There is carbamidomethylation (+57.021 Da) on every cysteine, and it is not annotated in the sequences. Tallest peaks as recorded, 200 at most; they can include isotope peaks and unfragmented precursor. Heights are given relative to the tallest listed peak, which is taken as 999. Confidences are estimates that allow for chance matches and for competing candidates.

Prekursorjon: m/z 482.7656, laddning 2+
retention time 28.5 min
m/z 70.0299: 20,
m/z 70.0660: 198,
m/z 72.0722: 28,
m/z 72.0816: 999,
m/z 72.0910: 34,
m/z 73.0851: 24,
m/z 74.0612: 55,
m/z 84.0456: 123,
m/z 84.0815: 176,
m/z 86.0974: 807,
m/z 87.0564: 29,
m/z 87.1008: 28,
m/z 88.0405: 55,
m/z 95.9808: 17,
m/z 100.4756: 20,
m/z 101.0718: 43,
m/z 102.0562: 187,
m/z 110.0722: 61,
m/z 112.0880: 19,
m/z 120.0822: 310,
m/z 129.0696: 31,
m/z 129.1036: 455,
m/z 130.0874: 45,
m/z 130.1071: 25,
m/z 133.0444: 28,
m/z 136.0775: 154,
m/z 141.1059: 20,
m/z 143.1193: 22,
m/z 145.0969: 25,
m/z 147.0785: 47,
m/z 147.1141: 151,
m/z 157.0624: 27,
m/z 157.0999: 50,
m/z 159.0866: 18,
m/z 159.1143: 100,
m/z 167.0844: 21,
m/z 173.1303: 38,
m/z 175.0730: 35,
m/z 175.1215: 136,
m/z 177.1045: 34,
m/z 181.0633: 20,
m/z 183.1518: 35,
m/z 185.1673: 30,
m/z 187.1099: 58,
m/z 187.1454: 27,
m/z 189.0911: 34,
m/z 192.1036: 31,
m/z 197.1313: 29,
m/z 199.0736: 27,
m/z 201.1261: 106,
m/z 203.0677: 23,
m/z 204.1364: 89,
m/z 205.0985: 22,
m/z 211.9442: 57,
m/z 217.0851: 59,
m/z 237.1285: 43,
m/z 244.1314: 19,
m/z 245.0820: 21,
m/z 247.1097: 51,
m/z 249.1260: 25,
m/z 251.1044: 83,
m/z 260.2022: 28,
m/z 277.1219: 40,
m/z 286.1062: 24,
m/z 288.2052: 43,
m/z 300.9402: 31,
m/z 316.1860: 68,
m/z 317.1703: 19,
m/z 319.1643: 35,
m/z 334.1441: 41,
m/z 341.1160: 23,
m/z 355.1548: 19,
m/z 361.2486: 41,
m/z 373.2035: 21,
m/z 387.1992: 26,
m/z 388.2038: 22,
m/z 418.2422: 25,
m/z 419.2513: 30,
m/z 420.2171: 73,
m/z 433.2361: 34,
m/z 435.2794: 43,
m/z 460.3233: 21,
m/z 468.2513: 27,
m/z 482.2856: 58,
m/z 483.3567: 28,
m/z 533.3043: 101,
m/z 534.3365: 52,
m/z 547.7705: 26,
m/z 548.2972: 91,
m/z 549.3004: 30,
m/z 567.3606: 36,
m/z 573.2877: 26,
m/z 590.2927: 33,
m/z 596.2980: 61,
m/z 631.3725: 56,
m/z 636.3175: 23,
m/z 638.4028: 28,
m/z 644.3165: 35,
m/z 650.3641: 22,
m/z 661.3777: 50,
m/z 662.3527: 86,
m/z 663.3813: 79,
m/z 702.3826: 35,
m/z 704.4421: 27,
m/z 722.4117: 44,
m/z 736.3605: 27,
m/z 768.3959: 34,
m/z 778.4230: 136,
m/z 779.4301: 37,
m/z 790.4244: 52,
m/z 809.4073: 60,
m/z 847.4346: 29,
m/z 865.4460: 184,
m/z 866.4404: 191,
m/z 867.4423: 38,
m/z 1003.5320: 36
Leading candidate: VSDEVFIR (95%)
Modifications: none
Formula: C43H69N11O14
Monoisotopic mass: 963.5025 Da
Precursor mass error: +14.6 ppm
Intensity explained: 43%
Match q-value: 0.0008
Source protein: Glycogen phosphorylase, brain form (PYGB, P11216)
Organism: Homo sapiens
Fragment matches: 175.1215 -> y1; 288.2052 -> y2; 435.2794 -> y3; 534.3365 -> y4; 663.3813 -> y5; 778.4230 -> y6; 865.4460 -> y7; 433.2361 -> y7(2+); 187.1099 -> b2; 418.2422 -> y3-NH3; 847.4346 -> y7-H2O; 159.1143 -> a2; 72.0816 -> immonium V; 84.0456 -> immonium E-H2O; 86.0974 -> immonium L/I; 88.0405 -> immonium D; 102.0562 -> immonium E; 112.0880 -> immonium R-NH3; 120.0822 -> immonium F; 73.0851 -> immonium V 13C; 87.1008 -> immonium L/I 13C; 779.4301 -> y6 13C

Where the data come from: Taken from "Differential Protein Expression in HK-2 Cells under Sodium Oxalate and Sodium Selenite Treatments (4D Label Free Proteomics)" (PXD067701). Origin (species): Homo sapiens. Conditions of this sample: strain: HK-2; material: cells. The proteins had been digested by trypsin. Peptides were fragmented with HCD and the spectra were recorded on Q Exactive.